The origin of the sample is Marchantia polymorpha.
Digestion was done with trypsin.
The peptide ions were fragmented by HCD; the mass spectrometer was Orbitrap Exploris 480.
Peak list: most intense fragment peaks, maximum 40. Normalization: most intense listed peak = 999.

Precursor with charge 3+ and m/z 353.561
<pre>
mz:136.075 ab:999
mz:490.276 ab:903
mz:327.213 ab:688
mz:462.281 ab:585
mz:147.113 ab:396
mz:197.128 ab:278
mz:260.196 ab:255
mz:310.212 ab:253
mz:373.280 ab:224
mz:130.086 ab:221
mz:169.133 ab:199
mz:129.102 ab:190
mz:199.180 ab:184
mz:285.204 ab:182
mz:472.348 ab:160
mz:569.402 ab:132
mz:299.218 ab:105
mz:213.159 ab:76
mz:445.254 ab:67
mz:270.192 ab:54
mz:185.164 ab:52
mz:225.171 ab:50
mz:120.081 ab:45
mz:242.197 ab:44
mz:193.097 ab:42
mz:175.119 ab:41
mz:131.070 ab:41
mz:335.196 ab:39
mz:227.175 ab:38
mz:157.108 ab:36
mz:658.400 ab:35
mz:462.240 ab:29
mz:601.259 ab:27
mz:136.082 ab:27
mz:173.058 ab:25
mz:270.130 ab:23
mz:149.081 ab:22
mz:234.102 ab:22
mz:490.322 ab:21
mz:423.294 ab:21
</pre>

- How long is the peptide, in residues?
  Residue count: 9.

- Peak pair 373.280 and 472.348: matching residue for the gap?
  Spacing 99.068 -> valine (V), residue mass 99.068.

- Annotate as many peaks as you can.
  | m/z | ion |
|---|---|
| 136.075 | imm(Y) |
| 490.276 | b4+ |
| 327.213 | b3+ |
| 462.281 | a4+ |
| 147.113 | y1+ |
| 197.128 | internal-PV |
| 260.196 | y2+ |
| 310.212 | internal-PVL |
| 373.280 | y3+ |
| 130.086 | y1-NH3+ |
| 169.133 | internal-PV-CO |
| 129.102 | y1-H2O+ |
| 199.180 | internal-LI-CO |
| 285.204 | y5++ |
| 472.348 | y4+ |
| 569.402 | y5+ |
| 299.218 | a3+ |
| 213.159 | internal-VL |
| 270.192 | b2+ |
| 185.164 | internal-VL-CO |
| 242.197 | a2+ |
| 227.175 | internal-LI |
| 423.294 | internal-PVLI |

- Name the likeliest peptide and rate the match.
  RIGYPVLIK - 99%

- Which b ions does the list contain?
  b2, b3 and b4.

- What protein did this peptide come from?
  Methylcrotonoyl-CoA carboxylase subunit alpha, mitochondrial (AXG93_3437s1140, A0A176W0T2), residues 225 to 233.

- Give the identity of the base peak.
  m/z 136.075 is assigned as imm(Y), that is, the immonium ion of tyrosine.